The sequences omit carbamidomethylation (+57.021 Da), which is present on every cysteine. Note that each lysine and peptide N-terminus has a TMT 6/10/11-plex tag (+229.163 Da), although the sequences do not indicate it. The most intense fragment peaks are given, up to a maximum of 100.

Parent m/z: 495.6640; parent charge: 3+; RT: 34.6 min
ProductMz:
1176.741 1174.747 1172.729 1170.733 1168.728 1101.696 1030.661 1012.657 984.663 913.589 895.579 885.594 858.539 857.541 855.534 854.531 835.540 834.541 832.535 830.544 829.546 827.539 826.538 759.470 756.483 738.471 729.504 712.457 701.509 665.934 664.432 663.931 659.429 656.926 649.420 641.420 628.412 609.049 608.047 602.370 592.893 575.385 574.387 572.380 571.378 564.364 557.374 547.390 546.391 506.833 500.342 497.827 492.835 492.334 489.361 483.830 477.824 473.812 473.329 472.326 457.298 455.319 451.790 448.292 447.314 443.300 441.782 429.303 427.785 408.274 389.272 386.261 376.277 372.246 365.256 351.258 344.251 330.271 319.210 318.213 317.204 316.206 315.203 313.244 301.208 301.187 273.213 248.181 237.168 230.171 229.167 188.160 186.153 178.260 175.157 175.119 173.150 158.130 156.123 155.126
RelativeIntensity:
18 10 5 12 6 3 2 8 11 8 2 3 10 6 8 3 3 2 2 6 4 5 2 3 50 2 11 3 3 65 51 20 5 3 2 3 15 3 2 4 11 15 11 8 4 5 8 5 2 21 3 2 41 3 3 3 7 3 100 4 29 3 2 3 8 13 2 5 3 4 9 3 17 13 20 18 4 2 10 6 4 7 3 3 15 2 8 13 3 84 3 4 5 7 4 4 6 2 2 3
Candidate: AAKPSVPK
Match probability: 0.99
Molecular formula: C60[13C]12H124N13[15N]3O16 | Bond coverage: 7 of 7 | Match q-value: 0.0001 | Protein: H1.10 linker histone (LOC113836998, A0A8C2M9P6) | Protein positions: 173-180 | Order not shown by the fragments: none
Peak labels: y2 = 473.329, whole tag = 230.171, y5 = 756.483, b5++ = 457.298, b6++ = 506.833, b3++ = 365.256, y1 = 376.277, b1 = 301.208, b2 = 372.246, a6 = 984.663, b3 = 729.504, y7++ = 592.893, y6++ = 557.374, a1 = 273.213, b6 = 1012.657, b5 = 913.589, y4 = 659.429, a2 = 344.251, a5 = 885.594, a3 = 701.509, y2++ = 237.168, y4-H2O = 641.420, y2-H2O = 455.319, b5-H2O++ = 448.292, y5-H2O = 738.471, b6-H2O++ = 497.827, b5-H2O = 895.579

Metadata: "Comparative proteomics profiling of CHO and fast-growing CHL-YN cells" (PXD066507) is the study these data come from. Sample source (organism): Cricetulus griseus. Experimental condition: tmt channels: CHO-K1-IgG cells, CHL-YN-IgG cells, lung tissue (triplicates); fraction: 24. Digestion was done with trypsin. Instrument: Orbitrap Fusion Lumos (fragmentation by HCD).